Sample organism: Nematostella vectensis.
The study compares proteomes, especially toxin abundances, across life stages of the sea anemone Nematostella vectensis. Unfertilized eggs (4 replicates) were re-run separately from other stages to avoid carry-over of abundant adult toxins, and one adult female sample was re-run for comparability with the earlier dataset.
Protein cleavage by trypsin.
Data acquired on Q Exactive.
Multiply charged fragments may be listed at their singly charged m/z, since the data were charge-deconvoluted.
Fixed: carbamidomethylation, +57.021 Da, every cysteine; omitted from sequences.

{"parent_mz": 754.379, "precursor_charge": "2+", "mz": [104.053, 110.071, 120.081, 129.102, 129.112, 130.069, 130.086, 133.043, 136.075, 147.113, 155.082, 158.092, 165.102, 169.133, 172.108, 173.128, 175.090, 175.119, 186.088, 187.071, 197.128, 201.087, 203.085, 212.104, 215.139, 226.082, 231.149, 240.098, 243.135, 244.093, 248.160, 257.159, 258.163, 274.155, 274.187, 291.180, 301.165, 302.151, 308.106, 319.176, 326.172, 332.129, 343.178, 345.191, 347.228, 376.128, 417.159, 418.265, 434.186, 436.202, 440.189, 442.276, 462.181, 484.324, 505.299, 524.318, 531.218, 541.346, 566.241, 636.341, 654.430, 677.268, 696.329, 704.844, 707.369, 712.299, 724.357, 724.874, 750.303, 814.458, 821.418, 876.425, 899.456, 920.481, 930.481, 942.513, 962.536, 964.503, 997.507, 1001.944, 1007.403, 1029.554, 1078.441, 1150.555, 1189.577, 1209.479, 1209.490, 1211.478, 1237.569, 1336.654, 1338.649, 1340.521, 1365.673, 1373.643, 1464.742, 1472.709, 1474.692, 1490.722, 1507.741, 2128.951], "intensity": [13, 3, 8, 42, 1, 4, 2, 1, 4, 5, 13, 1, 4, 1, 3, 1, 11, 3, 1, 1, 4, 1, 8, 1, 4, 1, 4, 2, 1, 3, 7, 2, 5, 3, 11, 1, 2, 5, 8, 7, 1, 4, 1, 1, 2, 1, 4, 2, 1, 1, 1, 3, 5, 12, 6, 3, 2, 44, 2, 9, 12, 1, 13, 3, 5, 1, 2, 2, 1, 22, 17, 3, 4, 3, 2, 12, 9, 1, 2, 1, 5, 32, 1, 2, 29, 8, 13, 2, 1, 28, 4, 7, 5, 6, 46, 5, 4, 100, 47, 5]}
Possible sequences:
#1 (+43.01)-KFCSQCIGPIRV, high, 90%
Modifications: carbamylation on the N-terminus
Molecular formula: C64H106N20O18S2
Intensity explained: 39%
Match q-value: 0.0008
Protein's organism: Nematostella vectensis
Observed mass: 1506.743 Da
Residues the ladder does not order: P9-I10, R11-V12
Ions assigned: 120.081 (immonium F) | 129.112 (immonium R) | 133.043 (immonium C(cam)) | 172.108 (b1+) | 257.159 (y2-NH3+) | 274.187 (y2+) | 291.180 (a2+) | 301.165 (b2-H2O+) | 302.151 (b2-NH3+) | 319.176 (b2+) | 376.128 (CSQ internal) | 462.181 (b3-NH3+) | 484.324 (y4+) | 524.318 (y5-NH3+) | 541.346 (y5+) | 566.241 (b4+) | 654.430 (y6+) | 677.268 (b5-NH3+) | 814.458 (y7+) | 942.513 (y8+) | 1007.403 (b8-NH3+) | 1029.554 (y9+) | 1189.577 (y10+) | 1336.654 (y11+) | 1373.643 (b11-NH3+) | 1507.741 (precursor+)